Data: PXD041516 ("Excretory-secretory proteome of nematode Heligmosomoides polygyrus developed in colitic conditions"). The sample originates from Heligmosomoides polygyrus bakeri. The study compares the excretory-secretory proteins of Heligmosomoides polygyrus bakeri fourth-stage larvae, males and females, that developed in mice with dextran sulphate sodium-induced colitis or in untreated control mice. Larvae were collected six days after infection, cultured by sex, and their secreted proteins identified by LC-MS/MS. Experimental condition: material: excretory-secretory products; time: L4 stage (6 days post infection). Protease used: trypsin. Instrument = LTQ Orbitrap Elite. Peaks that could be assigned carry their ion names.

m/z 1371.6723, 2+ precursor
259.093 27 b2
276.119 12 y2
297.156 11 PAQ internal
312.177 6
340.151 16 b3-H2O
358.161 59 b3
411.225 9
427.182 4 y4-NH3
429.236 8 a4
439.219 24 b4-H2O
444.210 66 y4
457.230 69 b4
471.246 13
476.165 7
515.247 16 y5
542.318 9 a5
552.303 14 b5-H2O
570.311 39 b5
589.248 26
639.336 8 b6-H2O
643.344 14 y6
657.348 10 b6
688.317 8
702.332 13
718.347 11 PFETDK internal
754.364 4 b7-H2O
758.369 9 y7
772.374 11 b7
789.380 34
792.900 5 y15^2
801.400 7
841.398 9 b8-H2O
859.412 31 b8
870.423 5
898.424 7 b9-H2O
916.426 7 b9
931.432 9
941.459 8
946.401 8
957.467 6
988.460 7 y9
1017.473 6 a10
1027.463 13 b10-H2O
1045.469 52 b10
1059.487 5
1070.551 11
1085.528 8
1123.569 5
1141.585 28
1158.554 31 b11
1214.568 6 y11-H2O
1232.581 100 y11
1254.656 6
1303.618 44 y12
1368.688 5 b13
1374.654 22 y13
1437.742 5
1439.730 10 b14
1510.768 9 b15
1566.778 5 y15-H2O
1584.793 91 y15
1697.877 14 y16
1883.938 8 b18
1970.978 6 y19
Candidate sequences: {"EEVVISDSGELPLAAPFETDKAPAQE": "99%"}
Modified residues: none; Elemental formula: C120H188N28O45; Monoisotopic mass: 2741.3283 Da; Precursor error: +0.6 ppm; Share of listed intensity explained: 81%; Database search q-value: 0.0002; Protein match: Peptidyl-prolyl cis-trans isomerase (HPBE_LOCUS18682, A0A183G9Q2); Position in protein: 199-224; Observed mass: 2741.330 Da